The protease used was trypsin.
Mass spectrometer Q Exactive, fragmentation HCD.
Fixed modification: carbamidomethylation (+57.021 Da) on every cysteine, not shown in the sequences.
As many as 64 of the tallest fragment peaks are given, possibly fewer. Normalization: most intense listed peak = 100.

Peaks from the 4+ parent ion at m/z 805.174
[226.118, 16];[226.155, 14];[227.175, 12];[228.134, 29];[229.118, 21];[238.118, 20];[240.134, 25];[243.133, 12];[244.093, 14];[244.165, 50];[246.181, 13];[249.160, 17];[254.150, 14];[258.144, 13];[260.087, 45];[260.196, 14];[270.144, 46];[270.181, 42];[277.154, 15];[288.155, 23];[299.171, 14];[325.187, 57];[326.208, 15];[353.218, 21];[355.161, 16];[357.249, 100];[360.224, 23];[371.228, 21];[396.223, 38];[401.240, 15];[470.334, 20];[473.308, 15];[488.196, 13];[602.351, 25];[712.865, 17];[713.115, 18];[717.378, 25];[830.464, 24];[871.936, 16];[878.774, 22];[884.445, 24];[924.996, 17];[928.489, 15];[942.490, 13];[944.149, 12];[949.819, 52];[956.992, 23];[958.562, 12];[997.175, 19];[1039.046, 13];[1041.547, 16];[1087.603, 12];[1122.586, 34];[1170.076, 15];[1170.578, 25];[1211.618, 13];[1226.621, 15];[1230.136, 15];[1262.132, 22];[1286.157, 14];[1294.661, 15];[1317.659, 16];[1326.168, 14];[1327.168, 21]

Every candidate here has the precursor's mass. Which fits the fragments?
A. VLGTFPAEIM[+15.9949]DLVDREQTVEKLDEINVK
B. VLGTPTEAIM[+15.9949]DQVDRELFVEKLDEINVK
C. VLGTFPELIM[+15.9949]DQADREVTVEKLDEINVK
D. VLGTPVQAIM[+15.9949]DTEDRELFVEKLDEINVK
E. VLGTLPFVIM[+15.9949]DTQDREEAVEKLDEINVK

D = VLGTPVQAIM[+15.9949]DTEDRELFVEKLDEINVK. Count of matched b and y ions: 12 for A, 12 for B, 12 for C, 18 for D and 12 for E.

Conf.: 99%
Marked peaks:
| m/z | ion |
|---|---|
| 246.181 | y2 |
| 270.181 | b3 |
| 299.171 | internal VQA |
| 325.187 | internal PVQ |
| 353.218 | b4-H2O |
| 360.224 | y3 |
| 371.228 | b4 |
| 396.223 | y10^3+ |
| 473.308 | y4 |
| 602.351 | y5 |
| 717.378 | y6 |
| 830.464 | y7 |
| 884.445 | y22^3+ |
| 949.819 | y24^3+ |
| 958.562 | y8 |
| 1039.046 | y17^2+ |
| 1087.603 | y9 |
| 1170.076 | y19^2+ |
| 1170.578 | y19^2+ iso1 |
| 1226.621 | y20^2+ |
| 1230.136 | y21-CH4SO^2+ |
| 1262.132 | y21^2+ |
| 1317.659 | y22-NH3^2+ |
| 1326.168 | y22^2+ |